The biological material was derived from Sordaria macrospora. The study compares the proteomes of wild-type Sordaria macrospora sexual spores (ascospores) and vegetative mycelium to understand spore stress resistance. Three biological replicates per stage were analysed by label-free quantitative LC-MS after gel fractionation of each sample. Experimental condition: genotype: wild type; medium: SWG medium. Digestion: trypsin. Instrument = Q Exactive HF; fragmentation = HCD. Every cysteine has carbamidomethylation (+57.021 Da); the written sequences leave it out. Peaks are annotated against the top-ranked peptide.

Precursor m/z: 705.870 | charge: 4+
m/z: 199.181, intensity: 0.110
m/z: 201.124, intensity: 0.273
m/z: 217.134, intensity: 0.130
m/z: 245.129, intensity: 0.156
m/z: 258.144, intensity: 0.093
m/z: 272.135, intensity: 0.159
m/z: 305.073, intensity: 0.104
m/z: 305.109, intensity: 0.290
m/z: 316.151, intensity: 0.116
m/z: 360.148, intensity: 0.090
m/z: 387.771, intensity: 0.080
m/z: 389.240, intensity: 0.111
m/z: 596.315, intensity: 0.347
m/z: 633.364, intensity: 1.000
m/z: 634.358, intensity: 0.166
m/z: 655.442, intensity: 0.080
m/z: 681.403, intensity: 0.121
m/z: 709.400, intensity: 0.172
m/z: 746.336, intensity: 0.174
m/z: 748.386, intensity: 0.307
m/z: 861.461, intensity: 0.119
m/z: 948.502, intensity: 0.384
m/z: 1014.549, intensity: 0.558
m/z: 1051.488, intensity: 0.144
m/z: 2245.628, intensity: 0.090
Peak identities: 201.124 int(SL), 217.134 int(PF-CO), 245.129 int(PF), 258.144 y2-H2O+, 272.135 b2+, 316.151 int(SLD), 389.240 y3+, 596.315 b5+, 633.364 y5+, 681.403 a6+, 709.400 b6+, 748.386 y6+, 861.461 y7+, 948.502 y8+, 1014.549 b9+
Top hit: RDPVQIPAHPGFESLDLSIDPFLEK, probability 90%
Mods: none; Calculated mass: 2819.4494 Da; Matched intensity: 75%; Source protein: Eukaryotic translation initiation factor 3 subunit H (SMACR_03033, A0A8S8ZNR9); Residues: 224-248; Species: Sordaria macrospora